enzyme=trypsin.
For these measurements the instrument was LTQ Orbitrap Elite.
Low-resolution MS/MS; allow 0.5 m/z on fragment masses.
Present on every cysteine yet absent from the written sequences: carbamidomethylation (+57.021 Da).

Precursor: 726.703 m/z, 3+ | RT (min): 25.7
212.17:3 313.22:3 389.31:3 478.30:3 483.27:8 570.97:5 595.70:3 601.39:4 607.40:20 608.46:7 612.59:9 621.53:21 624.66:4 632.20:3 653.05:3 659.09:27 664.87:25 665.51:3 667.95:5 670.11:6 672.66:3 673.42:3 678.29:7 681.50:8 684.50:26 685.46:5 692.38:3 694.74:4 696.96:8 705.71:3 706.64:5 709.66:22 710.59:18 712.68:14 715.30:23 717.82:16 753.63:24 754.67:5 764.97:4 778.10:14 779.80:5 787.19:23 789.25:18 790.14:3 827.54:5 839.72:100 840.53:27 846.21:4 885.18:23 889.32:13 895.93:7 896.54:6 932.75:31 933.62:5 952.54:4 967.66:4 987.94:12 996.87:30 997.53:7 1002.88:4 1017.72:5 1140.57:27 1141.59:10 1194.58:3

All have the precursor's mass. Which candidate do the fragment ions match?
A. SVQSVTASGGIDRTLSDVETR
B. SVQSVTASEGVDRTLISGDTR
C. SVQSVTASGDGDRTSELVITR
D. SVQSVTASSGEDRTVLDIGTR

C.

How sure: firm, 99%
Annotated peaks:
y3: 389.31
y5: 601.39
y13^2+: 709.66
y14^2+: 753.63
y16^2+: 839.72
y17^2+: 889.32
y18^2+: 932.75
y19^2+: 996.87
y19^3+: 664.87
b5-H2O: 483.27
y15^2+ or b16^2+: 789.25
y19-NH3^2+ or y19-H2O^2+: 987.94